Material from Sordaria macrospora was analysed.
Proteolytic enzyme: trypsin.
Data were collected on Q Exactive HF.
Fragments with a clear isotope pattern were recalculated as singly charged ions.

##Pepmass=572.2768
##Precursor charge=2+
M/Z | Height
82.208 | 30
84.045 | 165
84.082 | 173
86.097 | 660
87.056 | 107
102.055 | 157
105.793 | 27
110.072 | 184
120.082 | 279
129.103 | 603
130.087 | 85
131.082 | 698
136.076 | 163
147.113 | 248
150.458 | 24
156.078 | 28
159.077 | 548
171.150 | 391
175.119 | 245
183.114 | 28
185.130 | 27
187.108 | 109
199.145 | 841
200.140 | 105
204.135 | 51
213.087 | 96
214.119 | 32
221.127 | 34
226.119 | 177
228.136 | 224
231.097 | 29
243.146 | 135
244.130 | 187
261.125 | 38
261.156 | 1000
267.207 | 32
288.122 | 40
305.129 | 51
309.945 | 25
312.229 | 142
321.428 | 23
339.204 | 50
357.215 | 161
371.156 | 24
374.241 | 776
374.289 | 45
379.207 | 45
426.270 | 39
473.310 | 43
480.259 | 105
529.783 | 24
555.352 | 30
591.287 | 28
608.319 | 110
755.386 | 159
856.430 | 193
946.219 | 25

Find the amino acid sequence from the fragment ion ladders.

The precursor has m/z 572.2768 and charge 2+, which gives a neutral mass of 1142.539 Da.

Beginning at water plus a proton (19.018), read the y ions from the C-terminus:
y1 175.119: +156.101 = R
y3 379.207: +204.088 = perhaps F + G (order unknown)
y4 480.259: +101.052 = T
y5 608.319: +128.060 = Q
y6 755.386: +147.067 = F
y7 856.430: +101.044 = T
Delta (MH+ - last y): 287.12 = perhaps T + W (order unknown)

b ladder, starting at 1.007 for a proton, read from the N-terminus:
b2 159.077: +158.070 = perhaps A + S, or G + T (order unknown)
b3 288.122: +129.045 = E

Together the steps give <158.070>ETFQT<204.088>R, with each open stretch written as its mass.

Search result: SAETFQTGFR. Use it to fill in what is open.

The gap of 158.070 is SA, calculated 158.069.
The gap of 204.088 is GF, calculated 204.090.
Peptide mass: 1142.536 Da (calculated).

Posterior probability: 99%
What each peak is:
- 175.119: y1 +R
- 379.207: y3 +GF
- 480.259: y4 +T
- 608.319: y5 +Q
- 755.386: y6 +F
- 856.430: y7 +T
- 159.077: b2 +SA
- 288.122: b3 +E
- 591.287: y5-NH3
- 371.156: b4-H2O
- 131.082: a2
- 84.045: E-H2O immonium
- 102.055: E immonium
- 120.082: F immonium